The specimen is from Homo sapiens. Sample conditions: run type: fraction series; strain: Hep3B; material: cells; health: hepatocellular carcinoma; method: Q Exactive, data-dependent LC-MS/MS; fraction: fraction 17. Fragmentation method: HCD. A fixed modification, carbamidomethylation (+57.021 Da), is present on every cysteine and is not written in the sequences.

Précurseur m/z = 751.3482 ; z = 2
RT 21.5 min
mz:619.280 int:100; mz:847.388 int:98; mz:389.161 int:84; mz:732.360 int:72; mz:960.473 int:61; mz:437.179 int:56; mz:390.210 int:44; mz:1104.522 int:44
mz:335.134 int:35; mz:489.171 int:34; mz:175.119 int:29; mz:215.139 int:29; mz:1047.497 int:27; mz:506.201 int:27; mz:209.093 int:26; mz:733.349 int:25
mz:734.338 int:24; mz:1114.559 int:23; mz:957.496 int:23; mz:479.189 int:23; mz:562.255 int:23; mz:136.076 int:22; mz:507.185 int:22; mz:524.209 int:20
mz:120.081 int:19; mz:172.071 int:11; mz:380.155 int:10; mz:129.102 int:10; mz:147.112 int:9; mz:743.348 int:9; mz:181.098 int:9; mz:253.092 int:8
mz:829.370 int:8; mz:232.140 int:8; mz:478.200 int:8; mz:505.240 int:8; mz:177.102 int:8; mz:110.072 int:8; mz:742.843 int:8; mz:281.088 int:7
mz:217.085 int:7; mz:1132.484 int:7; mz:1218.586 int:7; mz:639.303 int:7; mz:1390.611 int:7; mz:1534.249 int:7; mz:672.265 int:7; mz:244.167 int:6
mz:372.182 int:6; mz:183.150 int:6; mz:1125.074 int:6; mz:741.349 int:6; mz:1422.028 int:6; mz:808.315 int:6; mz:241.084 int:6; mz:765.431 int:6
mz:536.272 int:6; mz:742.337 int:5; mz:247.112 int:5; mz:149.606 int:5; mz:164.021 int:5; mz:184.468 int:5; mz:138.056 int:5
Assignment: EPGNGSLDLGGDSAGR
Probability: 99%
Next best: n/a
Mods: none
Elemental formula: C59H96N20O26
Monoisotopic mass: 1500.6805 Da
Share of listed intensity explained: 54%
Bond coverage: 12 of 15
Source protein: Heterogeneous nuclear ribonucleoprotein U (HNRNPU, Q00839)
Position in protein: 54-69
Residues whose order the peaks leave open: E1-G3, S13-A14
Ion assignments:
mz:619.280 int:100 "y7"; mz:847.388 int:98 "y9"; mz:389.161 int:84 "?"; mz:732.360 int:72 "y8"; mz:960.473 int:61 "y10"; mz:437.179 int:56 "b5-H2O"; mz:390.210 int:44 "y4"; mz:1104.522 int:44 "y12"
mz:335.134 int:35 "?"; mz:489.171 int:34 "?"; mz:175.119 int:29 "y1"; mz:215.139 int:29 "?"; mz:1047.497 int:27 "y11"; mz:506.201 int:27 "?"; mz:209.093 int:26 "b2-H2O"; mz:733.349 int:25 "?"
mz:734.338 int:24 "?"; mz:1114.559 int:23 "?"; mz:957.496 int:23 "?"; mz:479.189 int:23 "?"; mz:562.255 int:23 "y6"; mz:136.076 int:22 "?"; mz:507.185 int:22 "?"; mz:524.209 int:20 "b6-H2O"
mz:120.081 int:19 "?"; mz:172.071 int:11 "internal GN"; mz:380.155 int:10 "b4-H2O"; mz:129.102 int:10 "?"; mz:147.112 int:9 "?"; mz:743.348 int:9 "parent-NH3^2+ isotope"; mz:181.098 int:9 "?"; mz:253.092 int:8 "?"
mz:829.370 int:8 "y9-H2O"; mz:232.140 int:8 "y2"; mz:478.200 int:8 "?"; mz:505.240 int:8 "y5"; mz:177.102 int:8 "?"; mz:110.072 int:8 "?"; mz:742.843 int:8 "parent-NH3^2+"; mz:281.088 int:7 "?"
mz:217.085 int:7 "?"; mz:1132.484 int:7 "?"; mz:1218.586 int:7 "y13"; mz:639.303 int:7 "?"; mz:1390.611 int:7 "?"; mz:1534.249 int:7 "?"; mz:672.265 int:7 "?"; mz:244.167 int:6 "?"
mz:372.182 int:6 "?"; mz:183.150 int:6 "?"; mz:1125.074 int:6 "?"; mz:741.349 int:6 "?"; mz:1422.028 int:6 "?"; mz:808.315 int:6 "?"; mz:241.084 int:6 "?"; mz:765.431 int:6 "?"
mz:536.272 int:6 "?"; mz:742.337 int:5 "parent-H2O^2+"; mz:247.112 int:5 "?"; mz:149.606 int:5 "?"; mz:164.021 int:5 "?"; mz:184.468 int:5 "?"; mz:138.056 int:5 "?"